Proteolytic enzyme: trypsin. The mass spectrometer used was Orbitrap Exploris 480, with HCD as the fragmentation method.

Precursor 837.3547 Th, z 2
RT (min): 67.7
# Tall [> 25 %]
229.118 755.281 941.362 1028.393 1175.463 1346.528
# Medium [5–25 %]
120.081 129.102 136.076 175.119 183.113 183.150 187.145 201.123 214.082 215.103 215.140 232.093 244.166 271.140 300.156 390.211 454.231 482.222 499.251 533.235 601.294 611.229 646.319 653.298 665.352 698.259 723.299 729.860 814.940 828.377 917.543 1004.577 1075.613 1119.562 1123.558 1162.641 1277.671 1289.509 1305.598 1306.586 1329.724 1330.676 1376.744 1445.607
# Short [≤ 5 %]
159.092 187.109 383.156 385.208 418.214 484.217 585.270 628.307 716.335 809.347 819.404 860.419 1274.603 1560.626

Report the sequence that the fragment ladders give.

The 2+ precursor ion, m/z 837.3547, has neutral mass 1672.695 Da.

y series, reading in from the C-terminus, initial value water plus a proton (19.018):
y1 175.119: +156.101 = R
y 611.229: +436.110 = a gap (residues unknown)
y 698.259: +87.030 = S
y 755.281: +57.022 = G
y 941.362: +186.081 = W
y 1028.393: +87.031 = S
y 1175.463: +147.070 = F
y 1289.509: +114.046 = N
y 1346.528: +57.019 = G
y 1445.607: +99.079 = V
y 1560.626: +115.019 = D
From the last y ion to the intact peptide (MH+): 113.08 = L/I

Take a proton (1.007) as the start and read the b series from the N-terminus:
b2 229.118: +228.111 = possibly D + L/I, or E + V, or M + P
b 385.208: +156.090 = possibly R, or G + V
b 499.251: +114.043 = N
b 646.319: +147.068 = F

Sequence with mass gaps: LDVGNFSWGS[436.110]R. I and L are not distinguished.

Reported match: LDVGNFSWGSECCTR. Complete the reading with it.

436.110 Da is ECCT, whose residues add up to 436.109.
Whole peptide: calculated 1672.697 Da, measured 1672.695.

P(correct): 99%
Peak identities:
y1 175.119
y5 611.229
y6 698.259
y7 755.281
y8 941.362
y9 1028.393
y10 1175.463
y11 1289.509
y12 1346.528
y13 1445.607
y13 2+ 723.299
y14 1560.626
b2 229.118
b4 385.208
b5 499.251
b6 646.319
b5-NH3 482.222
b6-H2O 628.307
a2 201.123
internal DV-CO 187.109
internal DV 215.103
internal VGN 271.140
F immonium 120.081
W immonium 159.092